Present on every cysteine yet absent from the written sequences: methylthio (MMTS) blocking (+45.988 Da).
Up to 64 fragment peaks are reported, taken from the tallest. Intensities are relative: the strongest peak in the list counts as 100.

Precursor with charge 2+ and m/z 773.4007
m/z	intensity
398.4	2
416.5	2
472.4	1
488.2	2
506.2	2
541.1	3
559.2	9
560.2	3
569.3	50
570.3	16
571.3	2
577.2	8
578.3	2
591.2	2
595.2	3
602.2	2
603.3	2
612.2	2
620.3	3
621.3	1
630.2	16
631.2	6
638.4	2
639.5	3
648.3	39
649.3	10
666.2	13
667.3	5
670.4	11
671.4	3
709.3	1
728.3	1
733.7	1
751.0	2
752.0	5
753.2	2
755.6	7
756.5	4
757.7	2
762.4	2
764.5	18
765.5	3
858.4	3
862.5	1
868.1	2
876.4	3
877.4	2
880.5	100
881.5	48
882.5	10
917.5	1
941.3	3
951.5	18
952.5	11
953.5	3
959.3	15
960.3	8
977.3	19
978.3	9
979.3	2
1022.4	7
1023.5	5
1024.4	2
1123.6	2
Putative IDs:
1. SYN(deam)GTAAPLTPPISR: 0.95
Modifications: deamidation on N3
Matched intensity: 76%
Bonds covered: 6 of 14
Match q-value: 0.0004
Protein match: PDZ and LIM domain protein Zasp (BEMITA_LOCUS6329, A0A9P0CF36)
Position in protein: 421-435
Taxon: Bemisia tabaci
Observed mass: 1544.787 Da
Order not shown by the fragments: S1-G4, P8-L9, P11-R15
Explained peaks: y5 = 569.3, y6 = 670.4, y8 = 880.5, y9 = 951.5, y10 = 1022.4, y11 = 1123.6, b6 = 595.2, b7 = 666.2, b9 = 876.4, b10 = 977.3, b5-H2O = 506.2, b6-H2O = 577.2, b9-H2O = 858.4, b10-H2O = 959.3, y13^2 or b7-H2O = 648.3, precursor-H2O^2 = 764.5, y5 M+1 = 570.3, b7 M+1 = 667.3, y6 M+1 = 671.4, y8 M+1 = 881.5, y9 M+1 = 952.5, b10-H2O M+1 = 960.3, b10 M+1 = 978.3, y10 M+1 = 1023.5

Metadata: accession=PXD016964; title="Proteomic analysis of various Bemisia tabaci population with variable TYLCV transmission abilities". organism=Bemisia tabaci. Sample details: material: whole adult insects; medium: cotton seedlings. Proteins were cut into peptides with trypsin. Instrument = LTQ Orbitrap Velos. Low-resolution MS/MS; allow 0.5 m/z on fragment masses.